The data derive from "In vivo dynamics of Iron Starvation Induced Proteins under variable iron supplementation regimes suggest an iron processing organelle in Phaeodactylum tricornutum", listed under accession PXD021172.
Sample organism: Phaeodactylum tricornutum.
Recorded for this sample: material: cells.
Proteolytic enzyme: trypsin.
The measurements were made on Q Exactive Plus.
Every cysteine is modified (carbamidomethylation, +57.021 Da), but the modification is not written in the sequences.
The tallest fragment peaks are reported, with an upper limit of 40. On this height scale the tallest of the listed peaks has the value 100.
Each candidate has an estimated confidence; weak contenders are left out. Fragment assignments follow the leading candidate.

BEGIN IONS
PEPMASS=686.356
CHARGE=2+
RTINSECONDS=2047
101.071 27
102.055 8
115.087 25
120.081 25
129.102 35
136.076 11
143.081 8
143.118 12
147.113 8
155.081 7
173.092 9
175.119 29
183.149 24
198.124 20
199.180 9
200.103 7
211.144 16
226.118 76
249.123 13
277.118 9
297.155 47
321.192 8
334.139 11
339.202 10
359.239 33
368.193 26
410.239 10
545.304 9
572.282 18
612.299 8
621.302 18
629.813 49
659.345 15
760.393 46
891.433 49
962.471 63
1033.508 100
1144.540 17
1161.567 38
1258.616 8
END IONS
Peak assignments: 175.119 (y1+ +R), 359.239 (y3+ +LA), 545.304 (y5+ +AD), 659.345 (y6+ +N), 760.393 (y7+ +T), 891.433 (y8+ +M), 962.471 (y9+ +A), 1033.508 (y10+ +A), 1161.567 (y11+ +Q), 1258.616 (y12+ +P), 629.813 (y12++), 211.144 (b2+ +IP), 339.202 (b3+ +Q), 410.239 (b4+ +A), 1144.540 (y11-NH3+), 572.282 (y11-H2O++), 621.302 (y12-NH3++), 321.192 (b3-H2O+), 183.149 (a2+), 115.087 (internal AA-CO), 143.081 (internal AA), 198.124 (internal PQ-CO), 200.103 (internal QA), 226.118 (internal PQ), 297.155 (internal PQA), 368.193 (internal PQAA), 101.071 (Q immonium)
Candidate peptides: {"IPQAAMTNADLAR": "99%"}
Chemical formula: C57H98N18O19S | Intensity explained: 83% | Backbone bonds with an ion: 10 of 12 | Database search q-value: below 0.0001 | Neutral mass: 1370.697 Da